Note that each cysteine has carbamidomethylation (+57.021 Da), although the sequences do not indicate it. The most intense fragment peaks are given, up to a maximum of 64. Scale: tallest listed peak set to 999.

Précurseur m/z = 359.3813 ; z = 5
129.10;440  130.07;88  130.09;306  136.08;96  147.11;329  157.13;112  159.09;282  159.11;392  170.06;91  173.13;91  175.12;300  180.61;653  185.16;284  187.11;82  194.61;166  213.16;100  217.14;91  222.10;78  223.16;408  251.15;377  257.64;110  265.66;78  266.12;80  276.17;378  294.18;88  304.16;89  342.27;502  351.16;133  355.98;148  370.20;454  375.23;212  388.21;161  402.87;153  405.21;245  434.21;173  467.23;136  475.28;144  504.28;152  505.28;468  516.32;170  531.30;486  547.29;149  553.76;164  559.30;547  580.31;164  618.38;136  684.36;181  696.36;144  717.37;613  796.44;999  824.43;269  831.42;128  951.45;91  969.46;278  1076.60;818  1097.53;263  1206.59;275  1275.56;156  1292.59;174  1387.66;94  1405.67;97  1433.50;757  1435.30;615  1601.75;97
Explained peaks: y1-H2O at 129.10 | y1-NH3 at 130.09 | y1 at 147.11 | imm(W) at 159.09 | b3(2+) at 194.61 | a2 at 223.16 | b2 at 251.15 | y2 at 294.18 | precursor-NH3(5+) at 355.98 | b3-H2O at 370.20 | b3 at 388.21 | y3-NH3 at 405.21 | y9(2+) at 553.76 | y4 at 559.30 | y5 at 696.36 | a6 at 796.44 | b6 at 824.43 | y8-H2O at 951.45 | y8 at 969.46 | b9 at 1097.53 | y10-NH3 at 1275.56 | y10 at 1292.59 | y11-H2O at 1387.66 | y11 at 1405.67
Peptide candidates:
* HIHIWHGSEHHQFK: 0.99
Calculated monoisotopic mass: 1791.8706 Da | Mass error: -0.3 ppm | Share of listed intensity explained: 40% | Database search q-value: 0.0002 | Precursor neutral mass: 1791.870 Da | Stretches of unproven order: H1-I2, G7-E9, H11-Q12

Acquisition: The biological source of the sample is Arabidopsis thaliana. Experimental condition: strain: Col-0; material: root; treatment: biotin 150 µM, 1 h; extract: streptavidin pull-down of biotinylated proteins. Digestion enzyme: trypsin. Note that the instrument was Q Exactive HF. Processing: isotope clusters collapsed and converted to charge 1; other peaks left as measured.